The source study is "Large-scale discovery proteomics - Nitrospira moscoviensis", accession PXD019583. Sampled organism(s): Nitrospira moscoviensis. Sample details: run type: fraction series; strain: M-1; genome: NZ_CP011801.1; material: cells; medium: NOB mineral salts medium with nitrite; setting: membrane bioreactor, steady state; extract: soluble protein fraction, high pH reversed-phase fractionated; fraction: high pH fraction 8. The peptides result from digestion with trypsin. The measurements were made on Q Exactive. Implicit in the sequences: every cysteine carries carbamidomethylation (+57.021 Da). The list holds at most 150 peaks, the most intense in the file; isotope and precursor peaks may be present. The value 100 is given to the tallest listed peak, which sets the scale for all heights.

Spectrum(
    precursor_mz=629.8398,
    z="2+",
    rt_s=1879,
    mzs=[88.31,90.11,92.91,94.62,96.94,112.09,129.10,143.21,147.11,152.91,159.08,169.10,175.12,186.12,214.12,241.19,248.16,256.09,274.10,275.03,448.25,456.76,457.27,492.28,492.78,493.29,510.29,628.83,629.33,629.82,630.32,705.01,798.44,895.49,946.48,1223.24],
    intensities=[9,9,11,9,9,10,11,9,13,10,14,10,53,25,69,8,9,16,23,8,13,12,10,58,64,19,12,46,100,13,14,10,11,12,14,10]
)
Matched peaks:
* 147.11 = y1
* 248.16 = y2
* 510.29 = y4
* 946.48 = y8
* 214.12 = b2
* 129.10 = y1-H2O
* 492.28 = y4-H2O
* 186.12 = a2
* 493.29 = y4-H2O isotope
Assignment: VNVAVEHYVTK (confident)
Modified residues: none
Formula: C57H91N15O17
Bonds covered: 5 of 10
Source protein: Putative Regulatory protein, MerR family (NITMOv2_0130, A0A0K2G6L3)
Measured neutral mass: 1257.665 Da
Stretches of unproven order: V1-N2, A4-H7, Y8-V9